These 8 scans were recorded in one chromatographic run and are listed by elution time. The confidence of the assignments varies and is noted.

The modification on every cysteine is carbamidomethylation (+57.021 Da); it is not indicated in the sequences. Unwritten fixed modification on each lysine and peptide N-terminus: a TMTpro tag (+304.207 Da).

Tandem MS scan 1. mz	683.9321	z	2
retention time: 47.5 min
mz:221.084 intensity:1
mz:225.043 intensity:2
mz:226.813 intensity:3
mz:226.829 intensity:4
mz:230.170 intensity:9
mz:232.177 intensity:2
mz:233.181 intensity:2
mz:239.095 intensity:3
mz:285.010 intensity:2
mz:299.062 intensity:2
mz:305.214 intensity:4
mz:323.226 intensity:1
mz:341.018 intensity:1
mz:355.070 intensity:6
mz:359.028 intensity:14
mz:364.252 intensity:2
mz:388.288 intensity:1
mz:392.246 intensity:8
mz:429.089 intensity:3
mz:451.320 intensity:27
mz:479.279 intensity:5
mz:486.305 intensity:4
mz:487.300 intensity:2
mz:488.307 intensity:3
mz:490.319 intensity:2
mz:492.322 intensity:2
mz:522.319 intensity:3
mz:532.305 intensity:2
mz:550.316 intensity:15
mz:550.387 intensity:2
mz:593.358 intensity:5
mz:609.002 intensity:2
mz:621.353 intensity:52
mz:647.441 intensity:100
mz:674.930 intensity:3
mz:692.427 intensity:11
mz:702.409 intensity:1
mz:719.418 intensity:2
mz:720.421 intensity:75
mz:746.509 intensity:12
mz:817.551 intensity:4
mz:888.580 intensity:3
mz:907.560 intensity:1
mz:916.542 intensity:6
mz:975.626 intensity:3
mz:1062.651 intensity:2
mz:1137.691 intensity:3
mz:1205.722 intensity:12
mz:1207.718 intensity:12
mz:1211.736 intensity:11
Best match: SSAAVPVK
How sure: firm, 99%
Next best: n/a
Explained peaks: [(305.214, "intact tag"), (364.252, "a1"), (392.246, "b1"), (451.320, "y1"), (479.279, "b2"), (488.307, "y7^2+"), (522.319, "a3"), (532.305, "b3-H2O"), (550.316, "b3"), (550.387, "y2"), (593.358, "a4"), (621.353, "b4"), (647.441, "y3"), (674.930, "prec-H2O^2+"), (692.427, "a5"), (702.409, "b5-H2O"), (720.421, "b5"), (746.509, "y4"), (817.551, "y5"), (888.580, "y6"), (916.542, "b7")]

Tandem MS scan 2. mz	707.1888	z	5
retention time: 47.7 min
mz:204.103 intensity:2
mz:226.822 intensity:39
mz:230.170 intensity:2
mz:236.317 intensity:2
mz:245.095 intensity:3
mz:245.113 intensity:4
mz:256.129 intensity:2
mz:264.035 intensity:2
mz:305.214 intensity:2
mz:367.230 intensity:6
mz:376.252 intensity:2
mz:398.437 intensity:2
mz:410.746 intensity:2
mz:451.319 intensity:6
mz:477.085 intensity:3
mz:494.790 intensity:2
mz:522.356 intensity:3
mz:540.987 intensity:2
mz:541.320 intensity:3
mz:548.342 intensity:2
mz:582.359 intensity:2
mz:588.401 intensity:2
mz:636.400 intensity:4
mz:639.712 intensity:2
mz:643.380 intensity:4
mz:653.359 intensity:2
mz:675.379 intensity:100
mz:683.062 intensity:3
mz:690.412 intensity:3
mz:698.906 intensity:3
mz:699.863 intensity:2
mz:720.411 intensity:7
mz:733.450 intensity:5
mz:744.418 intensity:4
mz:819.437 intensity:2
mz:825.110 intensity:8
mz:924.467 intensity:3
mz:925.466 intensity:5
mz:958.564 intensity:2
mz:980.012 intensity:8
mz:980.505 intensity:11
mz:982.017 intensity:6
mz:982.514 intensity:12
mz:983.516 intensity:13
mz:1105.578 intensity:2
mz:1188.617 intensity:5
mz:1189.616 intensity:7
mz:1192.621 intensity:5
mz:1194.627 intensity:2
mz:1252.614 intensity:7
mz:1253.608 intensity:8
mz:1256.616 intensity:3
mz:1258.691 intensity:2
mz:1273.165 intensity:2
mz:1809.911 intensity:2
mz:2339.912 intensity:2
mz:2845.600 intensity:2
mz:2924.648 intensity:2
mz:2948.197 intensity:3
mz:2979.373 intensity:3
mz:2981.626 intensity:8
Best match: KKQDVMTGDNQAEDAPASPNAK
How sure: good, 90%
Next best: n/a
Explained peaks: [(305.214, "intact tag"), (367.230, "y4^2+"), (410.746, "y5^2+"), (451.319, "y1"), (494.790, "y7^2+"), (522.356, "y2"), (548.342, "b6^3+"), (636.400, "y3"), (733.450, "y4"), (825.110, "b14^3+"), (958.564, "b9^2+")]

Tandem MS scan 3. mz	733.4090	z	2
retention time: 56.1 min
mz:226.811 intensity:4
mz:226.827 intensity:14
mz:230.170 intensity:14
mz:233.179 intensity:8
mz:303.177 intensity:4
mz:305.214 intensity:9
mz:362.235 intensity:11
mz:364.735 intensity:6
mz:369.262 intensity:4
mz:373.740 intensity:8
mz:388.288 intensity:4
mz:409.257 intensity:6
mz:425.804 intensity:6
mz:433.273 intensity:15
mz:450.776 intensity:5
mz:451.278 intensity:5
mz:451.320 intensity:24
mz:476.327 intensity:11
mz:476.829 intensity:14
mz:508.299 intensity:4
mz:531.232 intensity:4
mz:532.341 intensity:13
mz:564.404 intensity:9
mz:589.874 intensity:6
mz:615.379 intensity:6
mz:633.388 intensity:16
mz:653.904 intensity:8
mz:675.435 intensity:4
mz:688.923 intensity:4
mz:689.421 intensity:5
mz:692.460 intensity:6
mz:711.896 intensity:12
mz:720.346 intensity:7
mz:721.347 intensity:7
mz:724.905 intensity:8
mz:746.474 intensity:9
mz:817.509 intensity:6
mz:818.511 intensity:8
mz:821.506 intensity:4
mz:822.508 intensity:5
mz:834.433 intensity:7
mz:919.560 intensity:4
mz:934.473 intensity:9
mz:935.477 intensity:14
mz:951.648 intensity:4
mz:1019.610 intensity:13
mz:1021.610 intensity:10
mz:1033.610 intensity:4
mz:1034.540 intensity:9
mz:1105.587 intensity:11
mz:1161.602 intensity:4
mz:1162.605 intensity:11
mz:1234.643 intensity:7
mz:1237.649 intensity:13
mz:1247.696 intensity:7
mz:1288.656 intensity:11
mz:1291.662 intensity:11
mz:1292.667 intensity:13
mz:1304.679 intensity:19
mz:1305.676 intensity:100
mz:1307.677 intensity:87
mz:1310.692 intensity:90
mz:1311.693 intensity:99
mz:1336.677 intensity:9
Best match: GAVTIATNMAGR
How sure: good, 90%
Next best: n/a
Explained peaks: [(303.177, "y3"), (305.214, "intact tag"), (362.235, "b1"), (433.273, "b2"), (531.232, "y5-NH3"), (532.341, "b3"), (615.379, "b4-H2O"), (633.388, "b4"), (720.346, "y7"), (746.474, "b5"), (817.509, "b6"), (934.473, "y9")]

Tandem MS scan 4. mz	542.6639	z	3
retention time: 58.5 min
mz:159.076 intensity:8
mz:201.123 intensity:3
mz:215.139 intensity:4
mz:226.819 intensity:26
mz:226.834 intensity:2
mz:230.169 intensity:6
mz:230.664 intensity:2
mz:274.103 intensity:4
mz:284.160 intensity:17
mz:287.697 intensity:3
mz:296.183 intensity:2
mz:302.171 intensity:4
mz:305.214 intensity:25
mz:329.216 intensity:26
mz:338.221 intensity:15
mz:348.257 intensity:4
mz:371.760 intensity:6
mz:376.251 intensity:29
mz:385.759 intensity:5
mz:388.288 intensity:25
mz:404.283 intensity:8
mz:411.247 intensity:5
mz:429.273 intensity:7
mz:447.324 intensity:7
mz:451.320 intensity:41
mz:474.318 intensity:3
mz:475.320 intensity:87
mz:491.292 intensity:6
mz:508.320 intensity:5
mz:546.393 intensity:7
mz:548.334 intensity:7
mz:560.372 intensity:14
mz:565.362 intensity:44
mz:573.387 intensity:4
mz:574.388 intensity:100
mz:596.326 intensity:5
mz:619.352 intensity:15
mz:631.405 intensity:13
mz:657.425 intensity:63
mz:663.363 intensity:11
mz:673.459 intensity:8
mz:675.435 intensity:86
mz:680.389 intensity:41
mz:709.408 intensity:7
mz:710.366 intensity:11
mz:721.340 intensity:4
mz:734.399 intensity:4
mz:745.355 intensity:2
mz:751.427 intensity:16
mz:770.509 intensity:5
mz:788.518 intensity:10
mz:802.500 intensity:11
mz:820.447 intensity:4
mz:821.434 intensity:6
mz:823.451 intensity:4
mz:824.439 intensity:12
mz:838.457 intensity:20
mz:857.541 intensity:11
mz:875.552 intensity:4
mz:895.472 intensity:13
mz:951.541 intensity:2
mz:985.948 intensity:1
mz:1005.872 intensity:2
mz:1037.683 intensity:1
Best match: AVVTLSADNK
How sure: firm, 99%
Next best: n/a
Explained peaks: [(159.076, "internal-SA"), (201.123, "internal-VT"), (215.139, "internal-TL"), (274.103, "internal-SAD"), (284.160, "internal-TLS-H2O"), (302.171, "internal-TLS"), (305.214, "intact tag"), (348.257, "a1"), (376.251, "b1"), (447.324, "a2"), (451.320, "y1"), (475.320, "b2"), (546.393, "a3"), (548.334, "y2-NH3"), (565.362, "y2"), (574.388, "b3"), (657.425, "b4-H2O"), (663.363, "y3-NH3"), (675.435, "b4"), (680.389, "y3"), (734.399, "y4-NH3"), (751.427, "y4"), (770.509, "b5-H2O"), (788.518, "b5"), (820.447, "y5-H2O"), (821.434, "y5-NH3"), (838.457, "y5"), (857.541, "b6-H2O"), (875.552, "b6"), (951.541, "y6")]
Probable second peptide in the scan: VVGLEINANHVR/3 at m/z 542.32, with y3 411.247, b3 560.372, y5 596.326, b4 673.459, y6 710.366, b5 802.500, y7 823.451

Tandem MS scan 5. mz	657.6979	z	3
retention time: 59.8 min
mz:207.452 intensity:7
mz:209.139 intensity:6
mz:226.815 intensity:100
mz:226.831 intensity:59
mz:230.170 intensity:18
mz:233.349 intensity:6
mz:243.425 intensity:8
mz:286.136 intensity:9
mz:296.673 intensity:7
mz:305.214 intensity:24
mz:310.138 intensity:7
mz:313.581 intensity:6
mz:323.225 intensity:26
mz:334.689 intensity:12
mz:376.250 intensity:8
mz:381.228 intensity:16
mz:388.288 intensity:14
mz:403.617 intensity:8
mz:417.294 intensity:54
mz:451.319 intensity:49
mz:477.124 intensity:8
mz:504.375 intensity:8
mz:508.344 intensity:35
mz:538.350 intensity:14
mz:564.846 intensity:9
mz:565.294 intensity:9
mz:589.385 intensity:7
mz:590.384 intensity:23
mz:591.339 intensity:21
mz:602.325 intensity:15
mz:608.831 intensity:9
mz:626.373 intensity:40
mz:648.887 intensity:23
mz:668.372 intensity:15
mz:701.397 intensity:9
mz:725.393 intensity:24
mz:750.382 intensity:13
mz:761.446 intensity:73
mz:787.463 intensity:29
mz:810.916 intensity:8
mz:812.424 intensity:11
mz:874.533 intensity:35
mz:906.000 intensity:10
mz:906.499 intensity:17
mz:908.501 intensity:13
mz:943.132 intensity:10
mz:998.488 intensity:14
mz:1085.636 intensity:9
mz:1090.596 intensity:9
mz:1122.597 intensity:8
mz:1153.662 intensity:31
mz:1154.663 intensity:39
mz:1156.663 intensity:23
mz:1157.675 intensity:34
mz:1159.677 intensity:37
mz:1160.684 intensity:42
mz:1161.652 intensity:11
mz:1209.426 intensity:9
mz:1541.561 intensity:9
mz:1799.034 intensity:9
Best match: GQTLGLVGESGCGK
How sure: fair, 65%
Next best: GQTLGIVGESGCGK (speculative, 35%)
Explained peaks (best match): [(305.214, "intact tag"), (334.689, "y3^2+"), (451.319, "y1"), (508.344, "y2"), (591.339, "b3"), (668.372, "y3"), (725.393, "y4"), (761.446, "b5"), (812.424, "y5"), (874.533, "b6"), (998.488, "y7")]

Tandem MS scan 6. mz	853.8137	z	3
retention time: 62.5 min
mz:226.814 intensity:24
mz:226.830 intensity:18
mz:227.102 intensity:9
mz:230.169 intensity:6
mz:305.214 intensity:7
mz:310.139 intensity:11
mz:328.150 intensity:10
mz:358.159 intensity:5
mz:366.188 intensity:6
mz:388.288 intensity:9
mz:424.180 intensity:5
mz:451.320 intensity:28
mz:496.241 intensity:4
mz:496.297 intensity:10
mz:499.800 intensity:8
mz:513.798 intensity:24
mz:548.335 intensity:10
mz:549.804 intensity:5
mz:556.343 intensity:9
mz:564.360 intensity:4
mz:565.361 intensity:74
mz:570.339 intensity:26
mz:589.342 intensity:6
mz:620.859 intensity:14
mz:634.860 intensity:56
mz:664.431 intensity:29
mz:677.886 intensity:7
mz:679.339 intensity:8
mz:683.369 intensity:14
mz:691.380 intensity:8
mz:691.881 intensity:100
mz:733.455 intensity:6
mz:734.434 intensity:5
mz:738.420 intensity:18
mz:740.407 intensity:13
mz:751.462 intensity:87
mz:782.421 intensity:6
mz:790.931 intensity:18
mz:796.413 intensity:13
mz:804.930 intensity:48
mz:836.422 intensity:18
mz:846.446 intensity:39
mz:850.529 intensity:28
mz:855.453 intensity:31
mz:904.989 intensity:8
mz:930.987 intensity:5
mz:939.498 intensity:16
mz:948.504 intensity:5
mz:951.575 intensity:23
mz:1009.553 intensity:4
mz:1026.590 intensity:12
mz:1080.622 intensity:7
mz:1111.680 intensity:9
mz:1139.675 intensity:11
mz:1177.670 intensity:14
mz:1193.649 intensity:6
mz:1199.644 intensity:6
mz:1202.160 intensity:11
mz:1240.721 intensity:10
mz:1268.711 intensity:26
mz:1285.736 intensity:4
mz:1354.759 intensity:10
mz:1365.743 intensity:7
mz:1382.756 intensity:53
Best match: RLTSTYLENPETVSVNK
How sure: firm, 99%
Next best: n/a
Explained peaks: [(227.102, "internal-PE"), (305.214, "intact tag"), (310.139, "internal-PET-H2O"), (328.150, "internal-PET"), (451.320, "y1"), (513.798, "b6^2+"), (548.335, "y2-NH3"), (565.361, "y2"), (570.339, "b7^2+"), (589.342, "y8^2+"), (634.860, "b8^2+"), (664.431, "y3"), (683.369, "b9-NH3^2+"), (691.881, "b9^2+"), (733.455, "y4-H2O"), (734.434, "y4-NH3"), (740.407, "b10^2+"), (751.462, "y4"), (796.413, "b11-NH3^2+"), (804.930, "b11^2+"), (846.446, "b12-H2O^2+"), (850.529, "y5"), (855.453, "b12^2+"), (904.989, "b13^2+"), (939.498, "b14-H2O^2+"), (948.504, "b14^2+"), (951.575, "y6"), (1009.553, "b6-NH3"), (1026.590, "b6"), (1080.622, "y7"), (1111.680, "a7"), (1139.675, "b7"), (1177.670, "y8"), (1240.721, "a8"), (1268.711, "b8"), (1354.759, "a9"), (1365.743, "b9-NH3"), (1382.756, "b9")]

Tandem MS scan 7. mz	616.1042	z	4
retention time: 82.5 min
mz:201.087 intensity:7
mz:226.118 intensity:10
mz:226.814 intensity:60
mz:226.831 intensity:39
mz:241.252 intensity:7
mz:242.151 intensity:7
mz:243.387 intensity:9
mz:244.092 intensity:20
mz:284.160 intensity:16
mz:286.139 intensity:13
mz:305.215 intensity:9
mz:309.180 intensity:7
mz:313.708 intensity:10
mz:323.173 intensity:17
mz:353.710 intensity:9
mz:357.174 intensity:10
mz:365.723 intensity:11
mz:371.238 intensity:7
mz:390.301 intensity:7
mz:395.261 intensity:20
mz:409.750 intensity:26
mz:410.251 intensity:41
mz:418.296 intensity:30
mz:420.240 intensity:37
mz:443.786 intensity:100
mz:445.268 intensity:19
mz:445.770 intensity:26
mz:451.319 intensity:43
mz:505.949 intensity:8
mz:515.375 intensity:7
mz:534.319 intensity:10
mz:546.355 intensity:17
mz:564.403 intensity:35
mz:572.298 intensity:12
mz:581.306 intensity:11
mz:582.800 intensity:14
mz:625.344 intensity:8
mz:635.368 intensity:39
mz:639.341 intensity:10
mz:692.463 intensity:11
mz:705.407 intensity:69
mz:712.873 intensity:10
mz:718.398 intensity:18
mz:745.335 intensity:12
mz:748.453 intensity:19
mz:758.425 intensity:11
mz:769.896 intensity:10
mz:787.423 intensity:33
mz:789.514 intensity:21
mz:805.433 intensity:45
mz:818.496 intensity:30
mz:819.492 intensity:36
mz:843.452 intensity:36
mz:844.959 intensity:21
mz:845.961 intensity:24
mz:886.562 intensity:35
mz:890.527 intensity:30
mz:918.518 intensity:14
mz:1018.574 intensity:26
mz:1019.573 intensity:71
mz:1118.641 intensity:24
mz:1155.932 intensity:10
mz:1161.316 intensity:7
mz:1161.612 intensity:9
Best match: LQDGSIQDVAMIPPQIK
How sure: firm, 99%
Next best: n/a
Explained peaks: [(286.139, "internal-DVA"), (305.215, "intact tag"), (323.173, "internal-PPQ"), (357.174, "internal-IQD"), (390.301, "a1"), (395.261, "y4^2+"), (418.296, "b1"), (443.786, "y5^2+"), (451.319, "y1"), (546.355, "b2"), (564.403, "y2"), (692.463, "y3"), (718.398, "b4"), (787.423, "b5-H2O"), (789.514, "y4"), (805.433, "b5"), (886.562, "y5"), (890.527, "a6"), (918.518, "b6"), (1161.612, "b8")]

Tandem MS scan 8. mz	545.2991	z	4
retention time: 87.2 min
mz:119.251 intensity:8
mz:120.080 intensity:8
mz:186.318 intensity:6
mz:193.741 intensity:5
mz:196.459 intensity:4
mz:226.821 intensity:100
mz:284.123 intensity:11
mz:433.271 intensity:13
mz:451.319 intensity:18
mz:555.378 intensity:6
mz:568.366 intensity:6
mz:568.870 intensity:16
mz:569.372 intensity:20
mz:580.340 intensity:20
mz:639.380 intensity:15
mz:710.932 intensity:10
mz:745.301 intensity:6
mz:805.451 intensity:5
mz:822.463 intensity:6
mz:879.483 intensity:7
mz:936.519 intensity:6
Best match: QFIEGFEDGIVGMK
How sure: good, 90%
Next best: n/a
Explained peaks: [(120.080, "imm F"), (433.271, "b1"), (451.319, "y1"), (580.340, "b2"), (639.380, "y3"), (822.463, "b4"), (879.483, "b5")]

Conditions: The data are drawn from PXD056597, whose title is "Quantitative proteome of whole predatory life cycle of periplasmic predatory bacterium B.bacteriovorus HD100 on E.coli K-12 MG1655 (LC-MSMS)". The sample derives from Bdellovibrio bacteriovorus HD100. Experimental condition: strain: HD100 and K-12 MG1655; material: cell pellet; genotype: wild type; medium: Ca/HEPES buffer. Proteolytic enzyme: trypsin. The instrument used was Orbitrap Fusion Lumos.